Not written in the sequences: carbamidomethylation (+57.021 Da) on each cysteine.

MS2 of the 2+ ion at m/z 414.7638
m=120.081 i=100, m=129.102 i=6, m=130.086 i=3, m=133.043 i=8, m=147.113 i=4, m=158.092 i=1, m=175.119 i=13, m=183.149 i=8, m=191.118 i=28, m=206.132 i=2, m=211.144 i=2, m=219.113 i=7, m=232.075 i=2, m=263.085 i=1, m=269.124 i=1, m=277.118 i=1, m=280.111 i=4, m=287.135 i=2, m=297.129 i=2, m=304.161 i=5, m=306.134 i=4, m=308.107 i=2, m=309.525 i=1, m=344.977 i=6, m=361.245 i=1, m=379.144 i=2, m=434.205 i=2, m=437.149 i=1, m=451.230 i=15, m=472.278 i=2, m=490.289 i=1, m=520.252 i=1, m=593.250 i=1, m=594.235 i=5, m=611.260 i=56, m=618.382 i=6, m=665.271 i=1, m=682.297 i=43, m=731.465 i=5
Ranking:
1. PLKETIK [probable]
PTMs: none
Formula: C38H69N9O11
Share of listed intensity explained: 11%
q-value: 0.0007
Neutral mass: 827.513 Da
Peptide ends: one end was not made by the enzyme
Peak identities:
m=120.081 i=100 n/a, m=129.102 i=6 y1-H2O, m=130.086 i=3 y1-NH3, m=133.043 i=8 n/a, m=147.113 i=4 y1, m=158.092 i=1 n/a, m=175.119 i=13 n/a, m=183.149 i=8 a2, m=191.118 i=28 n/a, m=206.132 i=2 n/a, m=211.144 i=2 b2, m=219.113 i=7 n/a, m=232.075 i=2 n/a, m=263.085 i=1 n/a, m=269.124 i=1 n/a, m=277.118 i=1 n/a, m=280.111 i=4 n/a, m=287.135 i=2 n/a, m=297.129 i=2 n/a, m=304.161 i=5 n/a, m=306.134 i=4 n/a, m=308.107 i=2 n/a, m=309.525 i=1 n/a, m=344.977 i=6 n/a, m=361.245 i=1 y3, m=379.144 i=2 n/a, m=434.205 i=2 n/a, m=437.149 i=1 n/a, m=451.230 i=15 n/a, m=472.278 i=2 y4-H2O, m=490.289 i=1 y4, m=520.252 i=1 n/a, m=593.250 i=1 n/a, m=594.235 i=5 n/a, m=611.260 i=56 n/a, m=618.382 i=6 y5, m=665.271 i=1 n/a, m=682.297 i=43 n/a, m=731.465 i=5 y6

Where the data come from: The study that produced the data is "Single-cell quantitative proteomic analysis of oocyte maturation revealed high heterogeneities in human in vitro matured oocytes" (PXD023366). This sample is of Homo sapiens origin. The proteins were cleaved with trypsin. The fragmentation method was HCD, and the measurements were made on Q Exactive HF.